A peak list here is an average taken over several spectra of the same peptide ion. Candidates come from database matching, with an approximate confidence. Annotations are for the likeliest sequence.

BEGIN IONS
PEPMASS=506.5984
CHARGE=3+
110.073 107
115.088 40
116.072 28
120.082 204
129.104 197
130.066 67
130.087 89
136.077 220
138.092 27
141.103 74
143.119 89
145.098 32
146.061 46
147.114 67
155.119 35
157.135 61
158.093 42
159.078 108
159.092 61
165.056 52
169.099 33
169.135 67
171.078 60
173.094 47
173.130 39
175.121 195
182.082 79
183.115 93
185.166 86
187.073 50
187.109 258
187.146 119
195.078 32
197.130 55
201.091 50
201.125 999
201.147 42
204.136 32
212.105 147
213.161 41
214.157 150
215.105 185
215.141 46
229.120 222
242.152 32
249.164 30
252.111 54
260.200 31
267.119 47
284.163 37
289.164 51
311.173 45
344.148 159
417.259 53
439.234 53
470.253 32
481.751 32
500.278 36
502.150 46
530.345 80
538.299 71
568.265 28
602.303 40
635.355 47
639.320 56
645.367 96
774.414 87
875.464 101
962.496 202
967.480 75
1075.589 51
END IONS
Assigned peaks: {"175.121": "y1 +R", "289.164": "y2 +N", "417.259": "y3 +K", "530.345": "y4 +L", "645.367": "y5 +D", "774.414": "y6 +E", "875.464": "y7 +T", "962.496": "y8 +S", "481.751": "y8++", "1075.589": "y9 +L", "538.299": "y9++", "229.120": "b2 +DL", "344.148": "b3 +D", "158.093": "y1-NH3", "201.125": "a2"}
What it could be:
  DLDVLSTEDLKNR [0.99]
Molecular formula: C63H108N18O25; Theoretical neutral mass: 1516.7733 Da; Intensity explained: 38%; From protein: Acetyl-coenzyme A carboxylase carboxyl transferase subunit alpha (accA, P0ABD5); Location: 296-308; Taxon: Escherichia coli; Order not fixed by the main ion series: D1-L2

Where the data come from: The sample material stems from Escherichia coli. Fragmentation method: HCD.